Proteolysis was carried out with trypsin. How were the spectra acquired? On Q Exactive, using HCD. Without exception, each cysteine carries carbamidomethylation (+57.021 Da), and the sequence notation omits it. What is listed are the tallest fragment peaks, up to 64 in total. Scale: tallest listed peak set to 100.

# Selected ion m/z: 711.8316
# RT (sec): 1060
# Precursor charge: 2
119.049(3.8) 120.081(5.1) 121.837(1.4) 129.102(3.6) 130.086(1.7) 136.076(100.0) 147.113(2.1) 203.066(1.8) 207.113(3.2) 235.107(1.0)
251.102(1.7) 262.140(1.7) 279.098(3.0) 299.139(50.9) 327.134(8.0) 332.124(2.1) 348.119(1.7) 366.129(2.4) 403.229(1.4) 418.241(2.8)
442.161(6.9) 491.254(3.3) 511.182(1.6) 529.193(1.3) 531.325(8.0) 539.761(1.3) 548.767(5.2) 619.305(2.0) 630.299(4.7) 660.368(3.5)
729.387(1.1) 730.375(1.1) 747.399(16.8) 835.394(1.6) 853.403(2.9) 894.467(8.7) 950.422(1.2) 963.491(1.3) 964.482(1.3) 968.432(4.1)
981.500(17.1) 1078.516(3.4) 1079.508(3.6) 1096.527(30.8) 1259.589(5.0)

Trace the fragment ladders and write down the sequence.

Given a precursor m/z of 711.8316 and a charge of 2+, the neutral mass equals 1421.649 Da.

The y series goes from the C-terminus, and its starting value is water plus a proton (19.018):
y1 147.113: +128.095 = K
y2 262.140: +115.027 = D
y3 418.241: +156.101 = R
y4 531.325: +113.084 = L/I
y5 660.368: +129.043 = E
y6 747.399: +87.031 = S
y7 894.467: +147.068 = F
y8 981.500: +87.033 = S
y9 1096.527: +115.027 = D
y10 1259.589: +163.062 = Y
Gap between the last y ion and the whole peptide (MH+): 163.07 = Y

Series: b; read from: N-terminus; start: a proton (1.007):
b2 327.134: +326.127 = maybe Y + Y
b3 442.161: +115.027 = D
b4 529.193: +87.032 = S

The peptide comes out as YYDSFSELRDK, calculated mass 1421.646 Da. The ladders do not distinguish L from I.

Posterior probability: 99%
Fragment annotation:
ion	m/z
imm(F)	120.081
y1-H2O	129.102
y1-NH3	130.086
imm(Y)	136.076
y1	147.113
int. DS	203.066
int. SF-CO	207.113
int. SF	235.107
int. YD-CO	251.102
y2	262.140
int. YD	279.098
a2	299.139
b2	327.134
int. YDS-H2O	348.119
int. YDS	366.129
y3	418.241
b3	442.161
y8^2	491.254
b4-H2O	511.182
b4	529.193
y4	531.325
y9-H2O^2	539.761
y9^2	548.767
y10^2	630.299
y5	660.368
y6-H2O	729.387
y6-NH3	730.375
y6	747.399
y7	894.467
y8-H2O	963.491
y8-NH3	964.482
y8	981.500
y9-H2O	1078.516
y9-NH3	1079.508
y9	1096.527
y10	1259.589